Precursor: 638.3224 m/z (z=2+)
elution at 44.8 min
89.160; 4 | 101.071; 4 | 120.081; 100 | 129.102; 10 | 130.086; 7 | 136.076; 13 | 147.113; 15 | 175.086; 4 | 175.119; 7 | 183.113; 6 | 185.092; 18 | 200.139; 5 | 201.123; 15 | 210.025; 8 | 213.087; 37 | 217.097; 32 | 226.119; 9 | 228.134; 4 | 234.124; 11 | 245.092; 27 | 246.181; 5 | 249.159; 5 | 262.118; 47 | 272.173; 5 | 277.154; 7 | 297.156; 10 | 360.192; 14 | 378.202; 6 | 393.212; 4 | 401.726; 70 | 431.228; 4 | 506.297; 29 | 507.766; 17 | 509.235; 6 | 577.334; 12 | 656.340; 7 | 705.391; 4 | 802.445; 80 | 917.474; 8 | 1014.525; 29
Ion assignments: 101.071 imm Q | 120.081 imm F | 129.102 y(1)-H2O | 130.086 y(1)-NH3 | 136.076 imm Y | 147.113 y(1) | 185.092 int(PD-CO) | 213.087 int(PD) | 226.119 int(PQ) | 234.124 a(2) | 245.092 b(2)-NH3 | 246.181 y(2) | 262.118 b(2) | 297.156 int(PQA) | 360.192 int(PYV) | 393.212 y(7)-NH3²⁺ | 401.726 y(7)²⁺ | 431.228 int(APYV) | 506.297 y(4) | 507.766 y(9)²⁺ | 509.235 int(PDPQA) | 577.334 y(5) | 656.340 int(PQAPYV) | 705.391 y(6) | 802.445 y(7) | 917.474 y(8) | 1014.525 y(9)
Suggested sequence: FNPDPQAPYVK (prob. 99%)
Calculated monoisotopic mass: 1274.6295 Da | Precursor error: +0.6 ppm | Share of listed intensity explained: 85% | Bonds covered: 8 of 10 | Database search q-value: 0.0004 | Measured neutral mass: 1274.630 Da | Order not shown by the fragments: F1-N2, P8-Y9

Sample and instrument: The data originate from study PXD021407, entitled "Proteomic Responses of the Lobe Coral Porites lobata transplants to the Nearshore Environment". The biological material was derived from Porites lobata. Coral host S9 fraction in 6 M urea, centrifuged to remove zooxanthellae; reduced, alkylated, trypsin-digested; nanoLC C18 (5-35% acetonitrile, 90 min) on Q Exactive, top-20 DDA, triplicate injections, QC every 5th injection. Sample details: material: coral fragment; extract: host S9 post-mitochondrial protein fraction, tryptic digest. Digestion: trypsin. Data were collected with HCD fragmentation on Q Exactive.